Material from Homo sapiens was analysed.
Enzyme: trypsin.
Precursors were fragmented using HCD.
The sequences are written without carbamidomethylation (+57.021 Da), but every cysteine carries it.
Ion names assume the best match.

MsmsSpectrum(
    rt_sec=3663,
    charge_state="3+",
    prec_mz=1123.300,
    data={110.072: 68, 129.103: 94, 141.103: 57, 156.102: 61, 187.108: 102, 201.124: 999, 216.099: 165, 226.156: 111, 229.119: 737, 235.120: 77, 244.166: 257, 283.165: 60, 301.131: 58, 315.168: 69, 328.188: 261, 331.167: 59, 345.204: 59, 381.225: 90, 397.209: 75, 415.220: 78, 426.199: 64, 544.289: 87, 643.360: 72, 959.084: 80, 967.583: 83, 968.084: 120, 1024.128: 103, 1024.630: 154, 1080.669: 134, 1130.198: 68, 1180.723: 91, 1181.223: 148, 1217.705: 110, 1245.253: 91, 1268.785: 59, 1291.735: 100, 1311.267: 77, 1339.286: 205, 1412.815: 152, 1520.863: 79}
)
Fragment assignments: 244.17: y2+ +PK; 381.23: y3+ +H; 544.29: y4+ +Y; 643.36: y5+ +V; 967.58: y16++; 1024.13: y17++ +L; 1080.67: y18++ +I; 1130.20: y19++ +V; 1180.72: y20++ +T; 1245.25: y21++ +E; 1339.29: y23++ +GM; 1412.82: y24++ +F; 229.12: b2+ +DI; 328.19: b3+ +V; 415.22: b4+ +S; 129.10: y1-H2O+; 226.16: y2-H2O+; 397.21: b4-H2O+; 201.12: a2+; 187.11: internal-VS; 216.10: internal-SQ; 235.12: internal-HP; 301.13: internal-YH; 315.17: internal-VSQ; 110.07: H immonium; 968.08: y16++ isotope; 1024.63: y17++ isotope; 1181.22: y20++ isotope
Peptide call: DIVSQFGMETVILHTALMLKKRIVVYHPK as its M+1 isotope, 90%
Molecular formula: C155H256N40O39S2
Monoisotopic mass: 3365.8720 Da